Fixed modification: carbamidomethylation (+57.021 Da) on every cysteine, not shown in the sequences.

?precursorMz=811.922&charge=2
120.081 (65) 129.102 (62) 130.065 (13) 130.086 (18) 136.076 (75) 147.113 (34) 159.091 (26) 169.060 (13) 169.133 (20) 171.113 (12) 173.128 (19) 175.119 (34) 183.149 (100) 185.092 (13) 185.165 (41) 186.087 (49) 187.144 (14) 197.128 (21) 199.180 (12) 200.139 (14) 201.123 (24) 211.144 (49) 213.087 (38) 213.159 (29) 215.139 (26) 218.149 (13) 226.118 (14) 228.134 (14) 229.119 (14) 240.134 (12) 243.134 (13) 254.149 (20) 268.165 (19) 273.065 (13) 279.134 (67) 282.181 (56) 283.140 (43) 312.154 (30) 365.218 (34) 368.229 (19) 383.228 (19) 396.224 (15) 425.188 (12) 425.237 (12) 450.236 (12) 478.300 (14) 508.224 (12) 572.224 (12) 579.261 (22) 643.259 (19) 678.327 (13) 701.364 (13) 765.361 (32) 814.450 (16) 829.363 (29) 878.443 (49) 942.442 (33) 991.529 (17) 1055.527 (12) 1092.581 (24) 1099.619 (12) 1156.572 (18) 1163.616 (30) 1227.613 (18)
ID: ANPIATILSVAM(+15.99)MM(+15.99)K
Estimated confidence: 55%
Close rivals: ANPIATILSVAM(+15.99)M(+15.99)MK 40%
Protein's organism: Acetivibrio thermocellus; Neutral mass: 1621.829 Da
What each peak is, taking the likeliest candidate:
129.102 y(1)-18
282.181 internal PIA
878.443 y(8)-64
186.087 b(2)
283.140 b(3)
147.113 y(1)
942.442 y(8)
765.361 y(7)-64
1163.616 y(11)-64
829.363 y(7)
1092.581 y(10)-64
579.261 y(5)-64
368.229 a(4)
643.259 y(5)
383.228 internal PIAT
130.086 y(1)-17
1156.572 y(10)
1227.613 y(11)
991.529 y(9)-64
396.224 b(4)
678.327 y(6)-64
169.060 b(2)-17
1055.527 y(9)
425.188 y(3)
450.236 b(5)-17
572.224 y(4)
508.224 y(4)-64

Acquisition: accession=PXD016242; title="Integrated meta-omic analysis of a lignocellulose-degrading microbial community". Sample details: organism: SEM1b microbial consortium (Ruminiclostridium thermocellum, Coprothermobacter proteolyticus, Methanothermobacter thermautotrophicus and others); material: cells from culture; medium: spruce cellulose medium; time: 13 h. For digestion, trypsin was used. Fragmentation: HCD; instrument: Q Exactive.